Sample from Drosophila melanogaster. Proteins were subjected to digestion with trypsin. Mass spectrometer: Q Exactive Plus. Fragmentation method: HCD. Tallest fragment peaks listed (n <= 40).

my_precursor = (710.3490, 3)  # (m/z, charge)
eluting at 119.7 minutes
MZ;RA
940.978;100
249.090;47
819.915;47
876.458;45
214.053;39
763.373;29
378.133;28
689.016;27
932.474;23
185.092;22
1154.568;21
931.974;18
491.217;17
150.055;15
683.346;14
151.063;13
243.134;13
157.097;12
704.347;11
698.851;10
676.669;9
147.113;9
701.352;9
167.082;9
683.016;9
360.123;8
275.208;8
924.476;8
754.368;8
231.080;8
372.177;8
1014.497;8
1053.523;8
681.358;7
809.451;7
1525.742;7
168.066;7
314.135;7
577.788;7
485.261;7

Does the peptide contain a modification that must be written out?
Yes, it carries oxidation on M2.

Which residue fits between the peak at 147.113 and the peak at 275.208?
Taking the difference yields 128.095, in agreement with lysine (K), residue mass 128.095.

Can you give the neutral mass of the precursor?
2128.025 Da = 3 × (m/z − 1.00728).

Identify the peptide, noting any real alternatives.
TM(+15.99)ELIEELTEDKENYKK (confidence 99%)

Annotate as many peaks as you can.
147.113 -> y1, 275.208 -> y2, 681.358 -> y5, 809.451 -> y6, 924.476 -> y7, 1053.523 -> y8, 1154.568 -> y9, 577.788 -> y9²⁺, 698.851 -> y11²⁺, 1525.742 -> y12, 763.373 -> y12²⁺, 819.915 -> y13²⁺, 876.458 -> y14²⁺, 940.978 -> y15²⁺, 1014.497 -> y16²⁺, 676.669 -> y16³⁺, 249.090 -> b2, 378.133 -> b3, 491.217 -> b4, 754.368 -> y12-H2O²⁺, 931.974 -> y15-H2O²⁺, 932.474 -> y15-NH3²⁺, 185.092 -> b2-CH4SO, 231.080 -> b2-H2O, 314.135 -> b3-CH4SO, 360.123 -> b3-H2O, 689.016 -> parent-CH4SO³⁺, 704.347 -> parent-H2O³⁺, 243.134 -> int(EL), 372.177 -> int(IEE), 485.261 -> int(ELIE)